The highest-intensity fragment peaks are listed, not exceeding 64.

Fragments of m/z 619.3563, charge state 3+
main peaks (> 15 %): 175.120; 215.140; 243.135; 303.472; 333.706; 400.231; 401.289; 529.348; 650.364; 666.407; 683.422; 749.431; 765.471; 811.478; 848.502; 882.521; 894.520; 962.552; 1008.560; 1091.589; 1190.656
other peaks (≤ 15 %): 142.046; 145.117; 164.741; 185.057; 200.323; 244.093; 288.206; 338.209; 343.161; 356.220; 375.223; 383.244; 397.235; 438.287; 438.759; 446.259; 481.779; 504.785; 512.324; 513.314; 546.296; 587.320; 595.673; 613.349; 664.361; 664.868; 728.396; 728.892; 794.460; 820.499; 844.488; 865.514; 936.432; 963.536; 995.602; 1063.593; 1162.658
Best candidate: APIRPDVVNEVHQLLR
Confidence: 99%
Mods: none; Calculated monoisotopic mass: 1855.0428 Da; Error: +2.3 ppm; Bonds covered: 12 of 15; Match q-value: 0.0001
Annotated peaks:
175.120	y1
244.093	internal-NE
288.206	y2
333.706	y5++
343.161	internal-VNE
375.223	b7++
383.244	y6++
401.289	y3
438.287	b4
438.759	y7-H2O++
481.779	b9++
504.785	y8++
512.324	y4-NH3
529.348	y4
546.296	b10++
587.320	b11-NH3++
613.349	prec-H2O+++
650.364	b6
664.361	b12++
664.868	b12++ iso1
666.407	y5
728.396	b13++
728.892	b13++ iso1
749.431	b7
765.471	y6
844.488	y14++
848.502	b8
894.520	y7
962.552	b9
1008.560	y8
1063.593	a10
1091.589	b10
1162.658	a11
1190.656	b11
Probably mixed in: ELLAQGLLPQR (2+), giving b2 243.135, b3 356.220, y3 400.231, y4 513.314, y6 683.422, y7 811.478, y8 882.521, y9 995.602

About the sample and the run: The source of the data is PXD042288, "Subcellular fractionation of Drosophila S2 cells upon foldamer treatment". In terms of species, the sample is from Drosophila melanogaster. Cells were separated with a subcellular protein fractionation kit with an adapted MNase step, then digested by iST with SP3. Peptides were run on nanoLC C18 with a 50-min gradient and DDA on a Q Exactive HF or Orbitrap Exploris 480. Conditions of this sample: material: cultured cells; medium: Schneider's Drosophila medium; time: 48 h. Digestion enzyme: trypsin. The mass spectrometer used was Q Exactive HF, with HCD as the fragmentation method.